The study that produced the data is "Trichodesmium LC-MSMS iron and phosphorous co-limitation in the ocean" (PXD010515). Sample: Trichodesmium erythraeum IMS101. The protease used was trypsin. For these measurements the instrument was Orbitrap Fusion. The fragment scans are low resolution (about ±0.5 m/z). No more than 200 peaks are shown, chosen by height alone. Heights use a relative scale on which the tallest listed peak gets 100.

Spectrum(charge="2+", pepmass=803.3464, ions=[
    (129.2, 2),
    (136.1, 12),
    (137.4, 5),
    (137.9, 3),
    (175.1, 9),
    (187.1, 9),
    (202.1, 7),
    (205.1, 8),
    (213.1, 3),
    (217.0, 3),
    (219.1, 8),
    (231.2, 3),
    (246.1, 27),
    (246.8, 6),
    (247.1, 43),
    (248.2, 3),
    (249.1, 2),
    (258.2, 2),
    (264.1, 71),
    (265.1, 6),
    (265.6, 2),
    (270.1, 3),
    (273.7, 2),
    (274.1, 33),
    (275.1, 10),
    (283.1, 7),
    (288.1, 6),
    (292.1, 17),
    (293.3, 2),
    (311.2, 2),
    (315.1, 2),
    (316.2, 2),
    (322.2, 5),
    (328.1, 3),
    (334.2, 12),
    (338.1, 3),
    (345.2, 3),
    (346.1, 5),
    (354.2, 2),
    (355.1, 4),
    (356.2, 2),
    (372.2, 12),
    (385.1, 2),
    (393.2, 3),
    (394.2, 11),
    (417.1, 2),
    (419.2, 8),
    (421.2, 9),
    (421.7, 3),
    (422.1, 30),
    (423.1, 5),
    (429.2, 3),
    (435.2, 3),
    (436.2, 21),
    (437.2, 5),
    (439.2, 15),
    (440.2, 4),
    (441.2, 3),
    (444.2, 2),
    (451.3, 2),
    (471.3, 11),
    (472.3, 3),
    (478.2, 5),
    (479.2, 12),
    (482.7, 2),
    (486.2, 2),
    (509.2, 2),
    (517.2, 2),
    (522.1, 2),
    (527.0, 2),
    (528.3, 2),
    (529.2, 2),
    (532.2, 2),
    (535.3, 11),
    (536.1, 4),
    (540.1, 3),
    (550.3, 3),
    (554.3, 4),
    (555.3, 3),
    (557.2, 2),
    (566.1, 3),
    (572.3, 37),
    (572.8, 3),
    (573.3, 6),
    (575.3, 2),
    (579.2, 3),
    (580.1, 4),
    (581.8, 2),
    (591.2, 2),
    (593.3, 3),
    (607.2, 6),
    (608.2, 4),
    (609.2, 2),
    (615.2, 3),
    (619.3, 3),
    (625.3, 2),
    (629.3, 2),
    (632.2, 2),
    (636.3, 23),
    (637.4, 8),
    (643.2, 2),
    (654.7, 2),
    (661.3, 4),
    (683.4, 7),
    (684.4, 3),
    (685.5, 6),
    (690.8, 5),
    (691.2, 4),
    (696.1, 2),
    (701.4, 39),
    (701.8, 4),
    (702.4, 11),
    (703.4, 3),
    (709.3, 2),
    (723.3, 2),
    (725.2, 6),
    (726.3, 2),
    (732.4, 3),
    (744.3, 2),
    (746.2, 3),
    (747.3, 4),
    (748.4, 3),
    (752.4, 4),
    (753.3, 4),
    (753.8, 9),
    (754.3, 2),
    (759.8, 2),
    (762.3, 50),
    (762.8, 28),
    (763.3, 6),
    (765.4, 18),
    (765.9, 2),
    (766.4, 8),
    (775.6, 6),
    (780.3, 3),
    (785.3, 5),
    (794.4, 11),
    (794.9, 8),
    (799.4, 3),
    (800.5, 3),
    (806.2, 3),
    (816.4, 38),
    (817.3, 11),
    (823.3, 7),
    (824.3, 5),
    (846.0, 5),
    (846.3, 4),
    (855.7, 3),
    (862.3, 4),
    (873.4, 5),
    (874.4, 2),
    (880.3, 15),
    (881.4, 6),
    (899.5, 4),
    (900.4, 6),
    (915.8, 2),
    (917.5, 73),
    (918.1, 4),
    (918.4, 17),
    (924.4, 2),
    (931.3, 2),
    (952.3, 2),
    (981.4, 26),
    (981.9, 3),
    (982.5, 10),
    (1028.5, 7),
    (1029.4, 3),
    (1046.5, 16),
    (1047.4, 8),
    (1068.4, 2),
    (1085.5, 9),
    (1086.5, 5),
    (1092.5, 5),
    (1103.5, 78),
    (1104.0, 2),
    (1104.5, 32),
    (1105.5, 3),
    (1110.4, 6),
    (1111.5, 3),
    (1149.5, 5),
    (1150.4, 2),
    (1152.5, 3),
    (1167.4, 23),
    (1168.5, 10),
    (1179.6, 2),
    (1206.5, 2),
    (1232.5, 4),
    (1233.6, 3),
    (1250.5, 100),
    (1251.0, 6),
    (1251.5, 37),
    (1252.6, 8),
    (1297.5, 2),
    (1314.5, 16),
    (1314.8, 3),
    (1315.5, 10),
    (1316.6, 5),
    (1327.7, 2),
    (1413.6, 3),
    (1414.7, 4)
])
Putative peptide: QYFGETDETVNM[Oxidation]R (99%)
Modifications: oxidation on M12; Chemical formula: C67H100N18O26S; Mass error: +0.3 ppm; Cleavages seen: 11 of 12; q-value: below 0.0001; Neutral mass: 1604.678 Da; Residues whose order the peaks leave open: Q1-Y2
Assignments: 136.1 imm Y, 175.1 y1, 264.1 a2, 274.1 b2-H2O, 292.1 b2, 322.2 y2, 419.2 y3-NH3, 421.2 b3-H2O, 422.1 b3-NH3, 423.1 b3-NH3 M+1, 436.2 y3, 437.2 y3 M+1, 439.2 b3, 440.2 b3 M+1, 478.2 b4-H2O, 479.2 b4-NH3, 517.2 y4-H2O, 535.3 y4, 536.1 y4 M+1, 607.2 b5-H2O, 619.3 y5-NH3, 625.3 b5, 636.3 y5, 637.4 y5 M+1, 747.3 y6-H2O, 765.4 y6, 794.4 parent-H2O 2+, 823.3 b7-H2O, 862.3 y7-H2O, 880.3 y7, 881.4 y7 M+1, 952.3 b8-H2O, 981.4 y8, 1110.4 y9, 1111.5 y9 M+1, 1149.5 y10-H2O, 1152.5 b10-H2O, 1167.4 y10, 1168.5 y10 M+1, 1314.5 y11, 1413.6 b12-H2O